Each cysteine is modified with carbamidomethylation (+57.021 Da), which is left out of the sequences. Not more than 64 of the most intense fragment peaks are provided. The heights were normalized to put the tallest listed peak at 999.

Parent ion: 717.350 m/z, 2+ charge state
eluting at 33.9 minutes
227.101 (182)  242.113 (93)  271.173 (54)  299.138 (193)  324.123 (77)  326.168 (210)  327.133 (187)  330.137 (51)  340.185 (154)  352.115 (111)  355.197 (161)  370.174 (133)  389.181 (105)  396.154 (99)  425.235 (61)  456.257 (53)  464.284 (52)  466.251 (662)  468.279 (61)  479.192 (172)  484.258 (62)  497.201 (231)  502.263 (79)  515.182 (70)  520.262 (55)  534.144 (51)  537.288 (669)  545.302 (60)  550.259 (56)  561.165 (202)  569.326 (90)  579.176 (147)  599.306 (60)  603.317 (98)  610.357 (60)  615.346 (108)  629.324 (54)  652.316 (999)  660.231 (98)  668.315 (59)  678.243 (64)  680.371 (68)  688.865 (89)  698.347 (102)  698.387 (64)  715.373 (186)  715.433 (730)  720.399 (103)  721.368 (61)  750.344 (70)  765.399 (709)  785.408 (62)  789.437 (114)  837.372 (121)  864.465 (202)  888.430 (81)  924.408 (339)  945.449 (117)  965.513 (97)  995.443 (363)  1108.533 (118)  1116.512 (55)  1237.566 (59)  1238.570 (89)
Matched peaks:
750.34	y6+
837.37	y7+
924.41	y8+
995.44	y9+
1108.53	y10+
1237.57	y11+
326.17	b3+
1238.57	y11+ iso1
Rank 1: VPEIASSEEMVSR
ID confidence: fairly high
Calculated mass: 1432.6868 Da
Explained intensity: 13%
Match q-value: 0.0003
Order taken from the database: V1-P2, E8-R13

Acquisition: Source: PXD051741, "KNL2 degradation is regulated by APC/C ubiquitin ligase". The sample originates from Arabidopsis thaliana. Sample conditions: extract: IgG bead affinity purification, in-gel tryptic digest. The digest was prepared with trypsin. The mass spectrometer used for acquisition was maXis.